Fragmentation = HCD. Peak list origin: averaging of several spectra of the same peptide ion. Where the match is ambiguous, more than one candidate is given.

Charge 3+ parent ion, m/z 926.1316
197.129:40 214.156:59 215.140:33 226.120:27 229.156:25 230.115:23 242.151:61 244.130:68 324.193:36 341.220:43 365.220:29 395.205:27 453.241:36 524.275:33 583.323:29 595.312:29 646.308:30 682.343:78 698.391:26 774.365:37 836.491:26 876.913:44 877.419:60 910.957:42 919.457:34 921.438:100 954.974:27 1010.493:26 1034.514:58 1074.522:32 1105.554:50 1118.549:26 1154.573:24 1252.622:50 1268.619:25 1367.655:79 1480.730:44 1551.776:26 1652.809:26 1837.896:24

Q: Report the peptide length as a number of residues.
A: Residue count: 26.

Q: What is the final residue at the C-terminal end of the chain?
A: The residue is arginine (R).

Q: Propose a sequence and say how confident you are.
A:
1. QLVEAAQQAGGATAIDFAIFQNHGYR (prob. 0.99)

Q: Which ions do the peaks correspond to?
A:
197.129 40 none
214.156 59 a2+
215.140 33 none
226.120 27 internal ATA-H2O
229.156 25 none
230.115 23 internal GAT
242.151 61 b2+
244.130 68 internal ATA
324.193 36 b3-NH3+
341.220 43 b3+
365.220 29 none
395.205 27 y3+
453.241 36 b4-NH3+
524.275 33 b5-NH3+
583.323 29 none
595.312 29 b6-NH3+
646.308 30 y5+
682.343 78 none
698.391 26 none
774.365 37 y6+
836.491 26 none
876.913 44 none
877.419 60 none
910.957 42 none
919.457 34 y17++
921.438 100 y7+
954.974 27 y18++
1010.493 26 y19-NH3++
1034.514 58 y8+
1074.522 32 y20-NH3++
1105.554 50 y9+
1118.549 26 y21++
1154.573 24 none
1252.622 50 y10+
1268.619 25 none
1367.655 79 y11+
1480.730 44 y12+
1551.776 26 y13+
1652.809 26 y14+
1837.896 24 y17+

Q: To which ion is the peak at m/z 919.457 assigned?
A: What appears at m/z 919.457 is y17++, namely the last 17 residues (GGATAIDFAIFQNHGYR), charge 2+.

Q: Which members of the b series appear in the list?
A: b2 and b3.

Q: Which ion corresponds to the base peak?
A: The peak at m/z 921.438 comes from y7+, that is, the last 7 residues (FQNHGYR), charge 1+.